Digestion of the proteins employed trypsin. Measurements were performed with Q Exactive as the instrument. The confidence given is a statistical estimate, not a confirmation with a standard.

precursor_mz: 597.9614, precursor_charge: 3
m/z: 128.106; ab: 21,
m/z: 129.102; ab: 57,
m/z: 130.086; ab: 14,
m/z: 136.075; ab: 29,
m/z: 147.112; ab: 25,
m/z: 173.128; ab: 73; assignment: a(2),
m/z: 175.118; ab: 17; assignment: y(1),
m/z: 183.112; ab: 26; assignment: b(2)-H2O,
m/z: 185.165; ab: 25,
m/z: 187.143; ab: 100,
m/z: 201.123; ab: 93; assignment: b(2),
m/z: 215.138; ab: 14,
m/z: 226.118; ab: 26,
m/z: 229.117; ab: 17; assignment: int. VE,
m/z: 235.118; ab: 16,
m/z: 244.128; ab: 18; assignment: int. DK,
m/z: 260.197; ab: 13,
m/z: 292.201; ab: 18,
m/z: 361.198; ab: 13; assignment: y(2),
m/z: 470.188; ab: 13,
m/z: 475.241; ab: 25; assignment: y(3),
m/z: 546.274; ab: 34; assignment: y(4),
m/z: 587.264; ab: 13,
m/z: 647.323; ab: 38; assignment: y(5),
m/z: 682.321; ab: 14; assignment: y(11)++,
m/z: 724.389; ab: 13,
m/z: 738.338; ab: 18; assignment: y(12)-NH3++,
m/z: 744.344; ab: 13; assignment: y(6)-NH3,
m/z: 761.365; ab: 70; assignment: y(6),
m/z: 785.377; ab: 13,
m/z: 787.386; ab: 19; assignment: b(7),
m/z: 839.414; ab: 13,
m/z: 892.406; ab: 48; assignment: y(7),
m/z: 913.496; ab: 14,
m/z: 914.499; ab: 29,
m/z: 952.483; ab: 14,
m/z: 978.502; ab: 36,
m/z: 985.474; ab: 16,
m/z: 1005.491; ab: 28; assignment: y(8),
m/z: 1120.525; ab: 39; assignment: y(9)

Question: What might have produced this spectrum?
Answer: VTVEDKDLMNTANWR
Estimated confidence: 0.99